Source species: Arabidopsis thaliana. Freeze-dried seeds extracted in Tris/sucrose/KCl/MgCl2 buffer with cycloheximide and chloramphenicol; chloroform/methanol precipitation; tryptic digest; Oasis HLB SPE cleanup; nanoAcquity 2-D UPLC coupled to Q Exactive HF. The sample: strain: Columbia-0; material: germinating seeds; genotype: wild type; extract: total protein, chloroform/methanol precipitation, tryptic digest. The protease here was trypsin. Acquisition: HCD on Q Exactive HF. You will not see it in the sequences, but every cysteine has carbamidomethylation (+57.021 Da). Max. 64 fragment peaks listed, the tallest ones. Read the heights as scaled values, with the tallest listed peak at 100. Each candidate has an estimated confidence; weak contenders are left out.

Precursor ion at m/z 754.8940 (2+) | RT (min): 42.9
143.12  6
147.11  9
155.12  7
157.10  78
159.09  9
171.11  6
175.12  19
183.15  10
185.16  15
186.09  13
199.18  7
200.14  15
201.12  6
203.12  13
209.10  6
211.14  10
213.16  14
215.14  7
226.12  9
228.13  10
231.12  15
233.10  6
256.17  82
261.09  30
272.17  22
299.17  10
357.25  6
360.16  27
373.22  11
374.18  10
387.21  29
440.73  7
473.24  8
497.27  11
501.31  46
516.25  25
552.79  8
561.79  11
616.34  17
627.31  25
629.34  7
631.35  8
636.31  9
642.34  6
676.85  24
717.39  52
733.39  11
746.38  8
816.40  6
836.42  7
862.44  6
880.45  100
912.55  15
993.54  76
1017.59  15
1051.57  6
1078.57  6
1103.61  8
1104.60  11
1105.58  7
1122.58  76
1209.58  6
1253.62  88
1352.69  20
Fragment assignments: 175.12 y1, 272.17 y2, 373.22 y3, 501.31 y4, 616.34 y5, 717.39 y6, 880.45 y7, 440.73 y7++, 993.54 y8, 497.27 y8++, 1122.58 y9, 561.79 y9++, 1253.62 y10, 627.31 y10++, 1352.69 y11, 676.85 y11++, 157.10 b1, 256.17 b2, 387.21 b3, 516.25 b4, 629.34 b5, 862.44 y7-H2O, 552.79 y9-H2O++, 746.38 parent-NH3++, 203.12 internal-VM-CO, 231.12 internal-VM, 233.10 internal-ME-CO, 261.09 internal-ME, 360.16 internal-VME, 374.18 internal-MEL, 473.24 internal-VMEL
Candidate sequences:
1) (carb)-IVMELYTDKTPR [0.90]
Modifications: carbamylation on the N-terminus
Precursor error: +2.0 ppm
Explained intensity: 76%
Order not shown by the fragments: none